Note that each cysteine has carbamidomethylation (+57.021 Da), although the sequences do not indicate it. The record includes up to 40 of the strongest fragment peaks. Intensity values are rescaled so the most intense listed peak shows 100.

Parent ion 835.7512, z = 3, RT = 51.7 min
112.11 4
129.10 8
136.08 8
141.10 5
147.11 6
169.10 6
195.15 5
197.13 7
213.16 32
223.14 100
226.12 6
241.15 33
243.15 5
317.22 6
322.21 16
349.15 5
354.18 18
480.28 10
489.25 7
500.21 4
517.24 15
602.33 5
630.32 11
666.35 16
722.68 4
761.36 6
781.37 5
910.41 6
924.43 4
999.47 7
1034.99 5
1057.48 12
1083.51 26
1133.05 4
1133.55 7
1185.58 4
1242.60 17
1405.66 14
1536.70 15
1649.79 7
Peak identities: y1 +K at 147.11 | y3 +GI at 317.22 | y4 +Y at 480.28 | y6 +GE at 666.35 | y7 +D at 781.37 | y8 +E at 910.41 | y9 +F at 1057.48 | y10 +K at 1185.58 | y11 +G at 1242.60 | y12 +Y at 1405.66 | y13 +M at 1536.70 | y14 +I at 1649.79 | y17^2 +GQY at 999.47 | y18^2 +A at 1034.99 | y19^2 +P at 1083.51 | y19^3 at 722.68 | y20^2 +V at 1133.05 | b2 +(+26)-IT at 241.15 | y1-H2O at 129.10 | b2-H2O at 223.14 | b3-H2O at 322.21 | a1 at 112.11 | a2 at 213.16 | int. PA-CO at 141.10 | int. PA at 169.10 | int. VP at 197.13 | int. PAG at 226.12 | int. GQY at 349.15 | int. PAGQ at 354.18 | int. PAGQY at 517.24 | int. PAGQYI at 630.32 | Y immonium at 136.08 | y20^2+i at 1133.55
Match: (+26)-ITVPAGQYIMYGKFEDGEYGIK
Confidence: 85%
Next best: other, 15%
Monoisotopic mass: 2504.2297 Da
Precursor error: +0.8 ppm
Bond coverage: 16 of 21
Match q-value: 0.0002
Measured neutral mass: 2504.232 Da

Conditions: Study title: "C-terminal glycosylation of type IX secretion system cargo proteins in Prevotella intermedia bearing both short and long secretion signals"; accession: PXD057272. Biological source: Prevotella intermedia ATCC 25611 = DSM 20706. Recorded for this sample: strain: ATCC 25611; medium: brain-heart infusion and tryptic soy broth with hemin, vitamin K and cysteine; time: 24 h growth. For digestion, trypsin was used. What were the spectra measured on? Orbitrap Fusion Lumos.